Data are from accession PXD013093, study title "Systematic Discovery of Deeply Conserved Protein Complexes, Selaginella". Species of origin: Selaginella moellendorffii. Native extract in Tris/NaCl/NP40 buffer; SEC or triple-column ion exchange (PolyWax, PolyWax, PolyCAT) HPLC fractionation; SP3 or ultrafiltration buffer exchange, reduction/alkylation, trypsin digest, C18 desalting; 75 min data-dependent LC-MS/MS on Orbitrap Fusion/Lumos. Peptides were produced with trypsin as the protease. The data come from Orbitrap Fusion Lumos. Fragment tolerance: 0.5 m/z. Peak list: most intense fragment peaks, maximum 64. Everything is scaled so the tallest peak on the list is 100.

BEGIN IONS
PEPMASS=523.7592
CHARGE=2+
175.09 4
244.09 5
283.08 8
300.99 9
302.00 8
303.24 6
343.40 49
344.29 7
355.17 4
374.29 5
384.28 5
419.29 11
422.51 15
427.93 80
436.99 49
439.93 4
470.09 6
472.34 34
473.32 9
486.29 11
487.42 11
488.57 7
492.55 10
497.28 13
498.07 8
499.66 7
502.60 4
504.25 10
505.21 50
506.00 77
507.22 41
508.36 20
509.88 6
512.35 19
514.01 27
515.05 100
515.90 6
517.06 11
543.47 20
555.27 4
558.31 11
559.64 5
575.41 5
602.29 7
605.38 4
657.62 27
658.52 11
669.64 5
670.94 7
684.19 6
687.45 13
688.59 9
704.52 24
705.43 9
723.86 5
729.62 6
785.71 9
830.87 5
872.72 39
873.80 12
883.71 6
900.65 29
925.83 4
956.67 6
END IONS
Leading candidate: SSSQNAEPVK
Assignment confidence: confident, 99%
Mods: none | Formula: C42H71N13O18 | Mass error: -0.1 ppm | Matched intensity: 50% | Backbone bonds with an ion: 7 of 9 | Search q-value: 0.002 | Neutral mass: 1045.504 Da | Stretches of unproven order: P8-V9
Peak annotations: prec-H2O^2 at 515.05 | y8-H2O^2 at 427.93 | y8^2 at 436.99 | y3 at 343.40 | y8 at 872.72 | y4 at 472.34 | b9 at 900.65 | y6 at 657.62 | b7 at 704.52 | y5 at 543.47 | b7-NH3 at 687.45 | y8 iso1 at 873.80 | y6 iso1 at 658.52 | y4 iso1 at 473.32 | b7 iso1 at 705.43 | y7 at 785.71 | b9-NH3 at 883.71 | b6 at 575.41